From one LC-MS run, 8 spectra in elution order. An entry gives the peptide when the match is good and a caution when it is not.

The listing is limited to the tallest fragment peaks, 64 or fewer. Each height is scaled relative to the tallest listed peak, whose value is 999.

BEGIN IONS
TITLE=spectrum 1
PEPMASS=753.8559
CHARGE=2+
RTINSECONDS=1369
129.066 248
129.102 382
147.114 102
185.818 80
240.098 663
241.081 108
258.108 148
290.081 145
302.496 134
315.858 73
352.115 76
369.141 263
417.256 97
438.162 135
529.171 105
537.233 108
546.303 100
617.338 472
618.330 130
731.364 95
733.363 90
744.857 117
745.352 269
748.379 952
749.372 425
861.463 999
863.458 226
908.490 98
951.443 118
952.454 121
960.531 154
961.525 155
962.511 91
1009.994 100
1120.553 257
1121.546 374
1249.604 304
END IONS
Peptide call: EQQ(deam)C(cam)VIMAENRK - 90%
Formula: C60H103N19O22S2 | Precursor error: +0.4 ppm | Observed mass: 1505.697 Da | Order not fixed by the main ion series: E1-Q2, N10-R11
Peak assignments:
m/z 129.10: y1-H2O
m/z 147.11: y1
m/z 240.10: b2-H2O
m/z 241.08: b2-NH3
m/z 258.11: b2
m/z 290.08: internal Q(deam)C(cam)
m/z 369.14: b3-H2O
m/z 417.26: y3
m/z 529.17: b4-H2O
m/z 546.30: y4
m/z 617.34: y5
m/z 744.86: precursor-H2O++
m/z 745.35: precursor-NH3++
m/z 748.38: y6
m/z 861.46: y7
m/z 960.53: y8
m/z 1120.55: y9
m/z 1249.60: y10

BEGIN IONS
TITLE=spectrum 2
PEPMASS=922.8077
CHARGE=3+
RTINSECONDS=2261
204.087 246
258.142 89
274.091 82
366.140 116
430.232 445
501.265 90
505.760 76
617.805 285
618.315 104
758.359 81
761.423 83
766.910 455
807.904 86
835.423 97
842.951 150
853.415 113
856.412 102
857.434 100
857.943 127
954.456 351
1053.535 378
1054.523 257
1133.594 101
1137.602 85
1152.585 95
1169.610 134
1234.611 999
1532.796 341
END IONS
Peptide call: YSKN(deam)ILDRQDPPSVVVTSHQAPGEK - 55%; else YSKNILDRQ(deam)DPPSVVVTSHQAPGEK - 20%
Observed mass: 2765.401 Da
Peak assignments (top candidate):
m/z 258.14: y2-H2O
m/z 430.23: y4
m/z 501.27: y5
m/z 617.81: b10++
m/z 766.91: y15++
m/z 807.90: b14++
m/z 835.42: b7
m/z 853.42: y8
m/z 857.43: b15++
m/z 857.94: b15++ iso1
m/z 954.46: y9
m/z 1053.54: y10
m/z 1133.59: b20++
m/z 1152.59: y11
m/z 1234.61: b10
m/z 1532.80: y15

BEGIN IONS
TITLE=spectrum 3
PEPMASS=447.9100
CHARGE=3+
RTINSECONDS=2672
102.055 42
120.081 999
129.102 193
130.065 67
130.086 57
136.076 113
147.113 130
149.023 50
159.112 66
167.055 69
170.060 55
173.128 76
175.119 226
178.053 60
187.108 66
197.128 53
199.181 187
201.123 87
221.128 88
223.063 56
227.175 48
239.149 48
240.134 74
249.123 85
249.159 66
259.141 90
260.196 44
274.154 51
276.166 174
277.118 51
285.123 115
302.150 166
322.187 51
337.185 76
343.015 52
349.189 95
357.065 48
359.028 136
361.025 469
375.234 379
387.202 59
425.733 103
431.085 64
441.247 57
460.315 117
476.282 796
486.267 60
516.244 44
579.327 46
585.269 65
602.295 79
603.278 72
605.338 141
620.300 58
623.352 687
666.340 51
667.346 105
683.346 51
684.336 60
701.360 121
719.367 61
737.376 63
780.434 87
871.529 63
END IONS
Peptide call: QKFQ(deam)SVFTVTR - 90%; else Q(deam)KFQSVFTVTR - 5%
Formula: C61H96N16O18 | Precursor error: -0.5 ppm | Observed mass: 1340.708 Da | Order not fixed by the main ion series: Q1-S5
Peak assignments (top candidate):
m/z 120.08: b2-H2O++
m/z 159.11: internal SV-CO
m/z 173.13: internal TV-CO
m/z 175.12: y1
m/z 187.11: internal SV
m/z 201.12: internal TV
m/z 221.13: internal FT-CO
m/z 239.15: b2-H2O
m/z 240.13: b2-NH3
m/z 249.12: internal FT
m/z 259.14: y2-NH3
m/z 276.17: y2
m/z 277.12: internal FQ(deam)
m/z 375.23: y3
m/z 387.20: b3-NH3
m/z 476.28: y4
m/z 516.24: b4-NH3
m/z 602.30: b5-H2O
m/z 603.28: b5-NH3
m/z 605.34: y5-H2O
m/z 620.30: b5
m/z 623.35: y5
m/z 701.36: b6-H2O
m/z 719.37: b6

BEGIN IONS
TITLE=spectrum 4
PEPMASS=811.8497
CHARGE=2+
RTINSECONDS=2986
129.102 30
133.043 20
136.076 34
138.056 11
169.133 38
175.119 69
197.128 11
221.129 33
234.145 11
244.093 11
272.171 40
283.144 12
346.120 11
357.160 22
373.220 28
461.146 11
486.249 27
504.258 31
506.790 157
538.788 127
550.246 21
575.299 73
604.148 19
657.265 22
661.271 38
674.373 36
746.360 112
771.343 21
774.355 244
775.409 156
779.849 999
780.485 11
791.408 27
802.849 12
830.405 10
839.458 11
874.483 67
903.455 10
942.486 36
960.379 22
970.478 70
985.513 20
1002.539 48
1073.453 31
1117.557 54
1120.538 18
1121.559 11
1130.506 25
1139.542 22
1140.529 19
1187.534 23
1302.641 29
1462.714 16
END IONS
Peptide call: C(pyrocam)C(cam)QDGVTRLPM(ox)MR - 20%; else C(pyrocam)C(cam)QDGVTRLPMM(ox)R - 20%
Observed mass: 1621.685 Da
Peak assignments (top candidate):
m/z 133.04: immonium C(cam)
m/z 175.12: y1
m/z 486.25: y4-CH4SO
m/z 506.79: y9-CH4SO++
m/z 538.79: y9++
m/z 550.25: y4
m/z 604.15: b5
m/z 779.85: precursor-CH4SO++
m/z 802.85: precursor-H2O++
m/z 903.46: y7-NH3
m/z 1073.45: b9
m/z 1302.64: y11-NH3

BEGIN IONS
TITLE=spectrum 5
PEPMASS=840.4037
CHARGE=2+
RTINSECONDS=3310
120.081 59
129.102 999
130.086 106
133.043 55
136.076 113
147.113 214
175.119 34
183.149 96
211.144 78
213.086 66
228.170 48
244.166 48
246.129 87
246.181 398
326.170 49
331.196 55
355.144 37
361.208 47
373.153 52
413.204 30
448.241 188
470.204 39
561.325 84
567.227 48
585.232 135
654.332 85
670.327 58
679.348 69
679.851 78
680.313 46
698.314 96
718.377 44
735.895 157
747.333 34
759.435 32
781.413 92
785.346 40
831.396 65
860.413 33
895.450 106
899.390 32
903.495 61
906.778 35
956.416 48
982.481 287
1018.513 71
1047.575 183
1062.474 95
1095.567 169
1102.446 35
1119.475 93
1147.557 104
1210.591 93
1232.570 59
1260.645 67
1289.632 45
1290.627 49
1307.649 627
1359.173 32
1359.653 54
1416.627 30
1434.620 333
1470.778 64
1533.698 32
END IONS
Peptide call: C(pyrocam)TKPDLSNGYISDVK - 75%
Observed mass: 1678.793 Da
Peak assignments:
m/z 129.10: y1-H2O
m/z 130.09: y1-NH3
m/z 136.08: immonium Y
m/z 147.11: y1
m/z 213.09: internal PD
m/z 228.17: y2-H2O
m/z 246.18: y2
m/z 326.17: internal PDL
m/z 355.14: b3-H2O
m/z 361.21: y3
m/z 373.15: b3
m/z 413.20: internal PDLS
m/z 448.24: y4
m/z 470.20: b4
m/z 561.33: y5
m/z 567.23: b5-H2O
m/z 585.23: b5
m/z 654.33: y12++
m/z 670.33: a6
m/z 680.31: b6-H2O
m/z 698.31: b6
m/z 718.38: y13++
m/z 781.41: y7
m/z 785.35: b7
m/z 831.40: precursor-H2O++
m/z 895.45: y8
m/z 899.39: b8
m/z 956.42: b9
m/z 982.48: y9
m/z 1095.57: y10
m/z 1102.45: b10-NH3
m/z 1119.48: b10
m/z 1210.59: y11
m/z 1232.57: b11
m/z 1289.63: y12-H2O
m/z 1290.63: y12-NH3
m/z 1307.65: y12
m/z 1434.62: b13
m/z 1533.70: b14

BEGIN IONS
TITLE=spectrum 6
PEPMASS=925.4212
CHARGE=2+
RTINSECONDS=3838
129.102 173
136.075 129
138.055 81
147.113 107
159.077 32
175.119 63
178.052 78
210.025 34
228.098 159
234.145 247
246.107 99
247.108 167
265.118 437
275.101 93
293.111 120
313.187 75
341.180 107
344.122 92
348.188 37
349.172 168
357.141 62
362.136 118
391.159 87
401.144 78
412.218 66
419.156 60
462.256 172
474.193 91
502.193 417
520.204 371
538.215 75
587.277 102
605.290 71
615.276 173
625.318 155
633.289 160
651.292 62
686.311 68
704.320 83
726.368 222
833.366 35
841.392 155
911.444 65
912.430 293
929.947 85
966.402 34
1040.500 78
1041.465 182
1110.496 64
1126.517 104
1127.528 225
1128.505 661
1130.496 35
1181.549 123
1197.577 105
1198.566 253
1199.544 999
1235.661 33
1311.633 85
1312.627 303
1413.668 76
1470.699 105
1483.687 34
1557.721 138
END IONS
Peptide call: EYSGTIASEAN(deam)TYLN(deam)SK - 99%
Formula: C79H120N18O33 | Precursor error: +0.7 ppm | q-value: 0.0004 | Observed mass: 1848.828 Da | Order not fixed by the main ion series: E1-Y2
Peak assignments:
m/z 129.10: y1-H2O
m/z 136.08: immonium Y
m/z 147.11: y1
m/z 159.08: internal GT
m/z 228.10: internal SGT-H2O
m/z 234.15: y2
m/z 246.11: internal SGT
m/z 265.12: a2
m/z 275.10: b2-H2O
m/z 293.11: b2
m/z 349.17: y3
m/z 362.14: b3-H2O
m/z 419.16: b4-H2O
m/z 462.26: y4
m/z 520.20: b5-H2O
m/z 538.22: b5
m/z 625.32: y5
m/z 633.29: b6-H2O
m/z 651.29: b6
m/z 704.32: b7-H2O
m/z 726.37: y6
m/z 841.39: y7
m/z 912.43: y8
m/z 1041.47: y9
m/z 1110.50: y10-H2O
m/z 1128.51: y10
m/z 1199.54: y11
m/z 1312.63: y12
m/z 1413.67: y13
m/z 1470.70: y14
m/z 1557.72: y15

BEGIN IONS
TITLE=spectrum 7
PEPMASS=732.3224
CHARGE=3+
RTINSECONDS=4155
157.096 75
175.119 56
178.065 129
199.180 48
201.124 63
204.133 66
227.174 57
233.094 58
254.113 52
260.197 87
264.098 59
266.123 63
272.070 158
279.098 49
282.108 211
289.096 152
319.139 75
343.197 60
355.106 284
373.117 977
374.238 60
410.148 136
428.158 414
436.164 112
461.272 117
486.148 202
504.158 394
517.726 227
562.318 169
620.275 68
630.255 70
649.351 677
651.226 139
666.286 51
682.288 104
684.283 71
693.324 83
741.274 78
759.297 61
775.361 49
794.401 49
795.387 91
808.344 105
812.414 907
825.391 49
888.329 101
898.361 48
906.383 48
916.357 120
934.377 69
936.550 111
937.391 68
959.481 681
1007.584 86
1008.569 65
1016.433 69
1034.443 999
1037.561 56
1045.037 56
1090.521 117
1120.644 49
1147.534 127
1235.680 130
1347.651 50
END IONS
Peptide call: C(cam)QFFTYTPAQASC(cam)N(deam)EGKGK - 30%; else C(cam)QFFTYTPAQ(deam)ASC(cam)NEGKGK - 10%
Observed mass: 2193.945 Da
Peak assignments (top candidate):
m/z 204.13: y2
m/z 272.07: b2-NH3
m/z 289.10: b2
m/z 436.16: b3
m/z 666.29: y13-NH3++
m/z 684.28: b5
m/z 934.38: y9-NH3
m/z 1016.43: b18-NH3++

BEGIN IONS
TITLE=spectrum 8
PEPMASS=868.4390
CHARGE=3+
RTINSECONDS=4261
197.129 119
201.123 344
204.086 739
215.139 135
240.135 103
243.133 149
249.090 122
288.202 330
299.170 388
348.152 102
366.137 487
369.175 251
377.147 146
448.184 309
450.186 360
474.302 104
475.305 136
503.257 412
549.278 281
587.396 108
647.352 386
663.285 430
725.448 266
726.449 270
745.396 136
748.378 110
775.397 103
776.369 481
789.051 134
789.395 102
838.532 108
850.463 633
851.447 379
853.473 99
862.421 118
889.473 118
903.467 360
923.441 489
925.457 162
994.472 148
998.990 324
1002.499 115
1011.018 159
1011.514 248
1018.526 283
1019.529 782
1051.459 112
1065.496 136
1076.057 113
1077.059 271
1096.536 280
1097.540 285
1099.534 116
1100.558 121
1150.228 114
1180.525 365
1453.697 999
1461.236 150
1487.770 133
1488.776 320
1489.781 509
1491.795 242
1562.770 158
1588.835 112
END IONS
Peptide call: IEELERM(ox)AHEGALTGVTTDQKEK with an M+2 precursor - 15%; else TQHSKTLERFC(cam)SVMPANSGLALR - 10%
Observed mass: 2602.295 Da (M+2 peak)
Peak assignments (top candidate):
m/z 215.14: a2
m/z 243.13: b2
m/z 503.26: y9++
m/z 748.38: y6
m/z 1099.53: b20++

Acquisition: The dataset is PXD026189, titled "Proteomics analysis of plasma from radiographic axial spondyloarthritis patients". Source organism: Homo sapiens. The sample: material: depleted plasma; treatment: adalimumab; clinical group: axial spondyloarthritis, responder. Proteolysis: trypsin. Instrument = Q Exactive HF.